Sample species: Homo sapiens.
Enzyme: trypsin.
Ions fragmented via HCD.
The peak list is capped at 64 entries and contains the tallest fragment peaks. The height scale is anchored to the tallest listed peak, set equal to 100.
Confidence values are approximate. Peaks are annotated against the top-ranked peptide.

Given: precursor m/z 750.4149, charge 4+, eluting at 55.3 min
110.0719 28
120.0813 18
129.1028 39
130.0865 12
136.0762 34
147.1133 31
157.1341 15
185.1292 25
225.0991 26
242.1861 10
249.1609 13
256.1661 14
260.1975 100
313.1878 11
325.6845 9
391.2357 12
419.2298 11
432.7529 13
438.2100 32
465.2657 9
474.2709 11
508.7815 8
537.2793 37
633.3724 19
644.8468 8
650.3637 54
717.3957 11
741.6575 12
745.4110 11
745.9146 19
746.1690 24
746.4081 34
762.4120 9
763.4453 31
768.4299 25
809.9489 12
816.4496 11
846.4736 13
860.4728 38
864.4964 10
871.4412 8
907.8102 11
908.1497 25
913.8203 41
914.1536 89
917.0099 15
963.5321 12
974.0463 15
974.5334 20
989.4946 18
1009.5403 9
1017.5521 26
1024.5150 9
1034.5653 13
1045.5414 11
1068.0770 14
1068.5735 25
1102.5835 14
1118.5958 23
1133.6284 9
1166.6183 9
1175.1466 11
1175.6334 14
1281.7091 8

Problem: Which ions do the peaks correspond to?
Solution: 110.0719 Imm-H; 120.0813 Imm-F; 129.1028 y1-18; 130.0865 y1-17; 147.1133 y1; 225.0991 b2; 242.1861 y2-18; 260.1975 y2; 313.1878 internal NVV; 325.6845 b6^2; 432.7529 b8^2; 438.2100 b4; 474.2709 b9-18^2; 508.7815 y9-18^2; 537.2793 b5; 650.3637 b6; 717.3957 y6; 745.4110 y13^2; 745.9146 precursor-18^4; 746.1690 precursor-18^4 13C; 763.4453 b7; 809.9489 y14^2; 816.4496 y7; 846.4736 b8-18; 860.4728 y15^2; 864.4964 b8; 913.8203 b25^3; 914.1536 b25^3 13C; 917.0099 y16^2; 963.5321 y8; 974.0463 y17^2; 974.5334 b18-17^2; 1009.5403 b19-18^2; 1017.5521 y18^2; 1034.5653 y9; 1068.0770 y19^2; 1068.5735 y19^2 13C; 1118.5958 y20^2; 1133.6284 y10; 1166.6183 b11; 1175.1466 y21^2

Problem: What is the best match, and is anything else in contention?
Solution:
* HSNVVILTTSNITEKIDVAFVDRADIK [99%]

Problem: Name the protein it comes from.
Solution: Pachytene checkpoint protein 2 homolog (TRIP13, Q15645), residues 290 to 316.

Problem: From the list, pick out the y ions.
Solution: y1, y2, y6, y7, y8, y9, y10, y13, y14, y15, y16, y17, y18, y19, y20 and y21.